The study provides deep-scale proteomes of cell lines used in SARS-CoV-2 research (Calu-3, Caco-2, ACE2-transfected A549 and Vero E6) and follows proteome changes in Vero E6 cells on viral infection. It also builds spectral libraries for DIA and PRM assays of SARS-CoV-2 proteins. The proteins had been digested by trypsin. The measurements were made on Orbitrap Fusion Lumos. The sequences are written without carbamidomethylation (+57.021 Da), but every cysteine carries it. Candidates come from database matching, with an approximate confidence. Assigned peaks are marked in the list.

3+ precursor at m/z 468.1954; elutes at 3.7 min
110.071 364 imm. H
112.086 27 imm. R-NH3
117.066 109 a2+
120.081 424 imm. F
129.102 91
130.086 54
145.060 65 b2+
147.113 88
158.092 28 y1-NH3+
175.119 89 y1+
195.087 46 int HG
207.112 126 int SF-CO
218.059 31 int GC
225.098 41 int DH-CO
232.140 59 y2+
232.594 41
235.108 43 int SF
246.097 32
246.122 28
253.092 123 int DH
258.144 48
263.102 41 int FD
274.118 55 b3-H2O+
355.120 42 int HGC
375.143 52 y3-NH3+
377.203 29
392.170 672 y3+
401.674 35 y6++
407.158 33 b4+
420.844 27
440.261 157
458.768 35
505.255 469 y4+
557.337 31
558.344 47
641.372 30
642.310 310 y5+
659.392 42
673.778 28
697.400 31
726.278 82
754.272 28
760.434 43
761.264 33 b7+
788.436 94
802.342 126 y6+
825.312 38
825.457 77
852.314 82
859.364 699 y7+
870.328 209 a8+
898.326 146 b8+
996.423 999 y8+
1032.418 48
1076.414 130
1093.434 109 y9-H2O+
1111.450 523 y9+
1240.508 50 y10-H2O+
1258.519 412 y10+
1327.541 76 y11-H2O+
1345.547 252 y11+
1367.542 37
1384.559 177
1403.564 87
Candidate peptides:
1) GSFDHGCHICGR - near certain, 99%
Mods: only the fixed ones
Elemental formula: C56H83N21O18S2
Monoisotopic mass: 1401.5666 Da
Mass error: -1.6 ppm
Matched intensity: 80%
Observed mass: 1401.564 Da
Residues the ladder does not order: none